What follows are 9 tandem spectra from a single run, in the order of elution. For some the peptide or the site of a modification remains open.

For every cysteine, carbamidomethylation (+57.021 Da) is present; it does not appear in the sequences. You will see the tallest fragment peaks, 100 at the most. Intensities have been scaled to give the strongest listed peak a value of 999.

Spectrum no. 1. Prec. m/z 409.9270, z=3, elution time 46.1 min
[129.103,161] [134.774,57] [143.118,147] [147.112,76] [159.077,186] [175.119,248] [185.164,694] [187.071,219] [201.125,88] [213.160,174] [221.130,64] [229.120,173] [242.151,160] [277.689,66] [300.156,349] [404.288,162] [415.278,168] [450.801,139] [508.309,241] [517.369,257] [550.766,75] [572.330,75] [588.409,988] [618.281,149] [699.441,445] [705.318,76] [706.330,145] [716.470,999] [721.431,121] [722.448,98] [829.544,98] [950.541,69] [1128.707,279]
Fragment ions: [(147.11, "y1"), (404.29, "y3"), (517.37, "y4"), (588.41, "y5"), (716.47, "y6"), (829.54, "y7"), (415.28, "y7(2+)"), (450.80, "y8(2+)"), (508.31, "y9(2+)"), (1128.71, "y10"), (213.16, "b2"), (129.10, "y1-H2O"), (699.44, "y6-NH3"), (185.16, "a2"), (159.08, "internal DA-CO"), (187.07, "internal DA"), (201.13, "internal LD-CO"), (229.12, "internal LD"), (242.15, "internal LQ"), (300.16, "internal LDA")]
Peptide candidates:
* VLDALQAIK[+28.0313]TK (prob. 0.85)
Mods: dimethylation on K9 | Error: -0.5 ppm | Bonds covered: 9 of 10 | Observed mass: 1226.759 Da

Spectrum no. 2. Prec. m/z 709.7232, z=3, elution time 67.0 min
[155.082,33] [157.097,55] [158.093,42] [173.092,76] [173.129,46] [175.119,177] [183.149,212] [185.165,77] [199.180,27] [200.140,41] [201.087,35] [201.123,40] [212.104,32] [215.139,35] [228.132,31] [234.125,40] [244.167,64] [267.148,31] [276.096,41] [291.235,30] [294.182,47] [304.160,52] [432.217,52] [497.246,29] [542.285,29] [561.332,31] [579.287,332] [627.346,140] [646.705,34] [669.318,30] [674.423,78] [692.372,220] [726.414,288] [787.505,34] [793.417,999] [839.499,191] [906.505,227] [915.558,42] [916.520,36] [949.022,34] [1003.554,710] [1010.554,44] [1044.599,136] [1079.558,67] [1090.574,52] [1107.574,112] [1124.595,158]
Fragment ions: [(175.12, "y1"), (304.16, "y2"), (432.22, "y3"), (579.29, "y4"), (692.37, "y5"), (793.42, "y6"), (906.51, "y7"), (1003.55, "y8"), (201.09, "b2"), (627.35, "b6"), (726.41, "b7"), (839.50, "b8"), (1010.55, "b10"), (1124.60, "b11"), (158.09, "y1-NH3"), (1107.57, "b11-NH3"), (173.09, "a2"), (200.14, "internal GK[+14.0157]"), (212.10, "internal NP"), (215.14, "internal IT"), (228.13, "internal IN")]
Peptide candidates:
* AENGK[+14.0157]LVINGNPITIFQER (prob. 0.85)
Mods: methylation on K5 | Error: -0.3 ppm | Bonds covered: 13 of 18 | Observed mass: 2126.148 Da

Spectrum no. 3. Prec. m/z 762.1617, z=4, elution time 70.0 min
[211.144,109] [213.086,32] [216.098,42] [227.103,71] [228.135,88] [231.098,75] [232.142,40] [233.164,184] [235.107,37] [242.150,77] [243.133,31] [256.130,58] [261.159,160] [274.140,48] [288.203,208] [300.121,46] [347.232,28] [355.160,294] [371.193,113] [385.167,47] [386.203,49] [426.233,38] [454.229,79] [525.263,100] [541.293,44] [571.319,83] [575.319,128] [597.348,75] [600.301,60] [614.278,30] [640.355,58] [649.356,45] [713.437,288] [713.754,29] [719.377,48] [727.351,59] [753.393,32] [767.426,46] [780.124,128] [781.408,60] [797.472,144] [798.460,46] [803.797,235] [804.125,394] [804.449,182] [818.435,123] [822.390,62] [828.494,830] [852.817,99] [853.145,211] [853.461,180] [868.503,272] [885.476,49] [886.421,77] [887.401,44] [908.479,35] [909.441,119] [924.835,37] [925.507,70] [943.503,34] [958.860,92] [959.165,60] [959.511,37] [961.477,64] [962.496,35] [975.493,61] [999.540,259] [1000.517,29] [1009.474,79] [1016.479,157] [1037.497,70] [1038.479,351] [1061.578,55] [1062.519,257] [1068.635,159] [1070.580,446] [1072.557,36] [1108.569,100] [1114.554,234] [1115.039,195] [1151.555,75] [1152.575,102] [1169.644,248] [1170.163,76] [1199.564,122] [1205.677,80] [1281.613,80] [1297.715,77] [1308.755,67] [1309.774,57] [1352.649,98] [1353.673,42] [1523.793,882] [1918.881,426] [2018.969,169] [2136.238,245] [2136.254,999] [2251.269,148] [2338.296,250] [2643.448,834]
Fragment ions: [(288.20, "y2"), (571.32, "y5"), (828.49, "y7"), (943.50, "y8"), (2136.25, "y19"), (1068.64, "y19(2+)"), (2251.27, "y20"), (2338.30, "y21"), (1169.64, "y21(2+)"), (780.12, "y21(3+)"), (803.80, "y22(3+)"), (852.82, "y23(3+)"), (2643.45, "y24"), (924.84, "y25(3+)"), (274.14, "b3"), (925.51, "y8-H2O"), (256.13, "b3-H2O"), (385.17, "b4-H2O"), (242.15, "internal AVA"), (300.12, "internal SDP"), (804.13, "y22(3+) 13C"), (853.15, "y23(3+) 13C")]
Peptide candidates:
* TATESFASDPILYRPVAVALDTK[+28.0313]GPEIR (prob. 0.40)
Observed mass: 3044.618 Da

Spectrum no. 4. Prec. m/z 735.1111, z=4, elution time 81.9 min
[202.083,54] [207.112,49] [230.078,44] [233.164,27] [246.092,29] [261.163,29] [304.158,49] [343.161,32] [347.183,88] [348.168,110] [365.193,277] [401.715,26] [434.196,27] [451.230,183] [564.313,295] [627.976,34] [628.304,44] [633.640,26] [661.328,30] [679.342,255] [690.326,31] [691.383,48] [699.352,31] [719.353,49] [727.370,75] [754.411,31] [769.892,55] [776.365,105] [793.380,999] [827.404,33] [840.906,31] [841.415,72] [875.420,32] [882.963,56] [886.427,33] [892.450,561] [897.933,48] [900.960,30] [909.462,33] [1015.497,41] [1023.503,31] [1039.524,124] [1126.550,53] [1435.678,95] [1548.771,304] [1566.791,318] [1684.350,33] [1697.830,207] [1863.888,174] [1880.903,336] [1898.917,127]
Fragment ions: none made
Peptide candidates: no reliable match
Observed mass: 2936.415 Da

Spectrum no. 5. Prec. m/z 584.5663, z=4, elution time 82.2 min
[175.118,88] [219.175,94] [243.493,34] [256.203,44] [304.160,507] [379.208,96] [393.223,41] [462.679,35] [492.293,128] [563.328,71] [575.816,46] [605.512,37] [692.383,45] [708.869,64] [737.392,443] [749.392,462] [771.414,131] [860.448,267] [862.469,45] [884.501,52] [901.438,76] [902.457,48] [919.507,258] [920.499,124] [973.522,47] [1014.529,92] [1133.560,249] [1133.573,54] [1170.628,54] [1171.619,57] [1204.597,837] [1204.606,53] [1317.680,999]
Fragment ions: [(175.12, "y1"), (304.16, "y2"), (860.45, "y7"), (973.52, "y8"), (1133.56, "y9"), (1204.60, "y10"), (1317.68, "y11"), (708.87, "y12(2+)"), (737.39, "y13(2+)"), (1014.53, "y19(2+)"), (379.21, "b4"), (492.29, "b5"), (563.33, "b6"), (692.38, "b7"), (749.39, "b8"), (862.47, "b9"), (919.51, "b10"), (256.20, "internal K[+14.0157]L"), (393.22, "internal AHAL")]
Peptide candidates:
* VAHALAEGLGVIACIGEK[+14.0157]LDER (prob. 0.65)
* VAHALAEGLGVIACIGE[+14.0157]KLDER (prob. 0.15)
* VAHALAEGLGVIACIGEKLD[+14.0157]ER (prob. 0.10)
Positional isomers that this scan does not fully resolve.
Observed mass: 2334.236 Da

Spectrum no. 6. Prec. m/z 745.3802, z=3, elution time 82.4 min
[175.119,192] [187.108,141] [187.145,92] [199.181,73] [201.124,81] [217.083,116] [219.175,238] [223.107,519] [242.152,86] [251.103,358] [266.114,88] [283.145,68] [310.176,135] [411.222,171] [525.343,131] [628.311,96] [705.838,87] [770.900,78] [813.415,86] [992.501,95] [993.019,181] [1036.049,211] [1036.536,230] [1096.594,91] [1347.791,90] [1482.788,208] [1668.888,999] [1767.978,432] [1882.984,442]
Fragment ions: none made
Peptide candidates: unidentified
Observed mass: 2233.119 Da

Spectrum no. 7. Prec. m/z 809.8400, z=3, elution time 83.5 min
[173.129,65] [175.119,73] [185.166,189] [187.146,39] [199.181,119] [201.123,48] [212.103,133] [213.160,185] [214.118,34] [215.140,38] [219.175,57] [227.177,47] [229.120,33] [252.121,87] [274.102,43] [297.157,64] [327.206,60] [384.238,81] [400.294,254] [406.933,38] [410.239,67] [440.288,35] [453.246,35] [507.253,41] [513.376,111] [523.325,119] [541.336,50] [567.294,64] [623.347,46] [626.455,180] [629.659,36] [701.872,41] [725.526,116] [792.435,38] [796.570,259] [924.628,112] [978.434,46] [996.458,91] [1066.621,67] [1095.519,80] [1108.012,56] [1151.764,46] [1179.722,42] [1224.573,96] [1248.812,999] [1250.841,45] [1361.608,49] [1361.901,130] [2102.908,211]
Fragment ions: [(400.29, "y3"), (513.38, "y4"), (626.46, "y5"), (725.53, "y6"), (796.57, "y7"), (924.63, "y8"), (1151.76, "y10"), (1248.81, "y11"), (1361.90, "y12"), (227.18, "b2"), (440.29, "b5"), (541.34, "b6"), (1066.62, "b12"), (1179.72, "b13"), (523.33, "b6-H2O"), (199.18, "a2"), (173.13, "internal VT-CO"), (185.17, "internal VL-CO"), (187.15, "internal TI-CO"), (201.12, "internal VT"), (212.10, "internal PN"), (213.16, "internal VL"), (214.12, "internal GGV"), (215.14, "internal TI"), (327.21, "internal LGGV"), (453.25, "internal PNIQ")]
Peptide candidates:
* LLGGVTIAQGGVLPNIQAVLLPK[+28.0313]K (prob. 0.85)
* LLGGVTIAQGGVLPNIQAVLLPKK[+28.0313] (prob. 0.05)
Positional isomers that this scan does not fully resolve.
Mods: dimethylation on K23 | Error: -0.3 ppm | Bonds covered: 12 of 23 | Observed mass: 2426.498 Da

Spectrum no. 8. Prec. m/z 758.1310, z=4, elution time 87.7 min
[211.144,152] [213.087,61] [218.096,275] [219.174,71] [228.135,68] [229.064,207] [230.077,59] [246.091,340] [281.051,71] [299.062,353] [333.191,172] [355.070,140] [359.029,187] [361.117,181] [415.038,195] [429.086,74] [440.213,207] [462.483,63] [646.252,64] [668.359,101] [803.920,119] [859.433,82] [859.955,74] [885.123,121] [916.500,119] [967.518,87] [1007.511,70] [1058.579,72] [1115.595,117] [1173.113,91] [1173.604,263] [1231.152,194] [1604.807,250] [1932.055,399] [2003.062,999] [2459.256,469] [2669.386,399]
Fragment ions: none made
Peptide candidates: unknown
Observed mass: 3028.495 Da

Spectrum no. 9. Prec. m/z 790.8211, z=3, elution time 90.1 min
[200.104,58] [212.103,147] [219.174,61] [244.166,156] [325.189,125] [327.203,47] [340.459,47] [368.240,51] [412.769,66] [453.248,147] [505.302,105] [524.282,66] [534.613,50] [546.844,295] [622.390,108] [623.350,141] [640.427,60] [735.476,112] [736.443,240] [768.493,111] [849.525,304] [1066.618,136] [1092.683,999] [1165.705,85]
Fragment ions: [(244.17, "y2"), (640.43, "y6"), (768.49, "y7"), (1092.68, "y10"), (546.84, "y10(2+)"), (412.77, "b8(2+)"), (505.30, "b10(2+)"), (1066.62, "b11"), (1165.71, "b12"), (622.39, "b6-H2O"), (735.48, "b7-H2O"), (368.24, "b7-H2O(2+)"), (736.44, "b15-H2O(2+)"), (200.10, "internal AQ"), (212.10, "internal PN"), (325.19, "internal LPN"), (327.20, "internal GGVL"), (453.25, "internal PNIQ"), (524.28, "internal PNIQA"), (623.35, "internal PNIQAV")]
Peptide candidates:
* [+27.9949]-LLGKVTIAQGGVLPNIQAVLLPK (prob. 0.20)
* LLGK[+27.9949]VTIAQGGVLPNIQAVLLPK (prob. 0.15)
Positional isomers that this scan does not fully resolve.
Observed mass: 2369.441 Da

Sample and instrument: The sample under study is from Homo sapiens. Conditions of this sample: material: kidney allograft glomeruli (laser-microdissected, FFPE). Proteins were cut into peptides with trypsin. Acquisition instrument: Q Exactive.